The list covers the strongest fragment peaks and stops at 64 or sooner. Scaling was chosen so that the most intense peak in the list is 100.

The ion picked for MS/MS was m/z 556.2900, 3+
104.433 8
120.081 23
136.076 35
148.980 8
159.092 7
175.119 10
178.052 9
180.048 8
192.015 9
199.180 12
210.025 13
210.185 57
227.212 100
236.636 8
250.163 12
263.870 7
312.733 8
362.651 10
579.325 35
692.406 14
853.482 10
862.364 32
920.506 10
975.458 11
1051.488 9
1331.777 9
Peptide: DRAEFQDLLYQIR 90%
Matched intensity: 36% | Cleavages seen: 5 of 12 | Precursor neutral mass: 1665.848 Da | Order not fixed by the main ion series: D1-Q6, Y10-I12
Explained peaks: 175.119 -> y1 +R, 579.325 -> y4 +YQI, 692.406 -> y5 +L, 920.506 -> y7 +DL, 862.364 -> b7, 975.458 -> b8 +L, 120.081 -> imm. F, 136.076 -> imm. Y

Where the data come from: The peptides come from proteins digested with trypsin. The instrument in this experiment was Orbitrap Fusion. Peaks come from MaxQuant's processed lists, in which most multiply charged fragments are given as 1+.